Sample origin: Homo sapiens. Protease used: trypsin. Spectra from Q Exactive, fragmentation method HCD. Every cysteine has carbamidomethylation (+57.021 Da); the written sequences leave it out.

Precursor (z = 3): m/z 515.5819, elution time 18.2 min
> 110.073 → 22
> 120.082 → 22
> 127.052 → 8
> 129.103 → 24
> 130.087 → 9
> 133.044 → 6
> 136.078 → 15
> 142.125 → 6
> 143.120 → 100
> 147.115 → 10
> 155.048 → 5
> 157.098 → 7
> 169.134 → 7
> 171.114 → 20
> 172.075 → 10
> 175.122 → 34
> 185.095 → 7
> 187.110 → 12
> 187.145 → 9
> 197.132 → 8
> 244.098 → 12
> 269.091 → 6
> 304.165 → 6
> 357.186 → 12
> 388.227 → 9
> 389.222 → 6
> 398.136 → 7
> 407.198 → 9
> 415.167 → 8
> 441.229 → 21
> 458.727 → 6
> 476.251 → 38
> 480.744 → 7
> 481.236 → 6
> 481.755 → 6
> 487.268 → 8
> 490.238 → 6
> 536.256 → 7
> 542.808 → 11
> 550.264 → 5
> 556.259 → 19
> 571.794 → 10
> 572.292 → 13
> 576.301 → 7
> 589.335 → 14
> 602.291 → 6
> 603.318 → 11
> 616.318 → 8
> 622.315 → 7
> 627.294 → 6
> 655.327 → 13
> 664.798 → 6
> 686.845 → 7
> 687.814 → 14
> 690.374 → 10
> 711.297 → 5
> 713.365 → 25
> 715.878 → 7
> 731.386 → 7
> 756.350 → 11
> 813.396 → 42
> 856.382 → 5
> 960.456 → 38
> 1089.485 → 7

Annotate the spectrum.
[(175.12, "y1 +R"), (304.17, "y2 +E"), (441.23, "y3 +H"), (556.26, "y4 +D"), (655.33, "y5 +V"), (756.35, "y6 +T"), (813.40, "y7 +G"), (407.20, "y7 2+"), (960.46, "y8 +F"), (480.74, "y8 2+"), (1089.49, "y9 +E"), (687.81, "y12 2+ +GNN"), (171.11, "b2 +AV"), (536.26, "y9-H2O 2+"), (143.12, "a2"), (129.10, "int(VG-CO)"), (157.10, "int(VG)"), (172.08, "int(GN)"), (110.07, "imm H"), (120.08, "imm F")]

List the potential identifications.
AVGNNEFGTVDHER (confident)

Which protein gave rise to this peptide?
[Pyruvate dehydrogenase [acetyl-transferring]]-phosphatase 1, mitochondrial (PDP1, Q9P0J1), residues 486 to 499.